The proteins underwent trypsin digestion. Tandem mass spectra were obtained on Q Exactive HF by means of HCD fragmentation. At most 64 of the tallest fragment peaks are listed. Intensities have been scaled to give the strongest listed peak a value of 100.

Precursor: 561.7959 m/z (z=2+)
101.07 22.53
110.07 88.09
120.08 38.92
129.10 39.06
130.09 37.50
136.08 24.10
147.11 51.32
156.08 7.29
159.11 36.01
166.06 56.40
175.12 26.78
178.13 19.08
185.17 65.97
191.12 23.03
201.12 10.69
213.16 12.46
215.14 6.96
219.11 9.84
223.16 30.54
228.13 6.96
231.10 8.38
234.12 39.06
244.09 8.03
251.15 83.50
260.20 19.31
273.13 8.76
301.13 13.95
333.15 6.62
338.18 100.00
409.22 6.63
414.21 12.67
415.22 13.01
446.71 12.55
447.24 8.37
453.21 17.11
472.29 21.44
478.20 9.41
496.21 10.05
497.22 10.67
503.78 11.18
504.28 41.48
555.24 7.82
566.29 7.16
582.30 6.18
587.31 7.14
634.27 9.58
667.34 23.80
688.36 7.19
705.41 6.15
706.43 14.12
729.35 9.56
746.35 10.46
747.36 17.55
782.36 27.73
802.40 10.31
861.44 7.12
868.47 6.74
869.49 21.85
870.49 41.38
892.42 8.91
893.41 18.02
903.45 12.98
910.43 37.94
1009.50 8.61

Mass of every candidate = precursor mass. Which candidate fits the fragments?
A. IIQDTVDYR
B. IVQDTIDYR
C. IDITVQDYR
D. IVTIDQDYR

Answer B: IVQDTIDYR. The counts of b and y ions that match are 4 for A, 9 for B, 4 for C and 6 for D.

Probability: 99%
Peak assignments: 338.18: y2, 185.17: a2, 910.43: y7, 782.36: y6, 175.12: y1, 136.08: imm Y, 667.34: y5, 101.07: imm Q, 893.41: y7-NH3, 453.21: y3, 446.71: y7-H2O^2, 213.16: b2, 892.42: y7-H2O, 1009.50: y8, 566.29: y4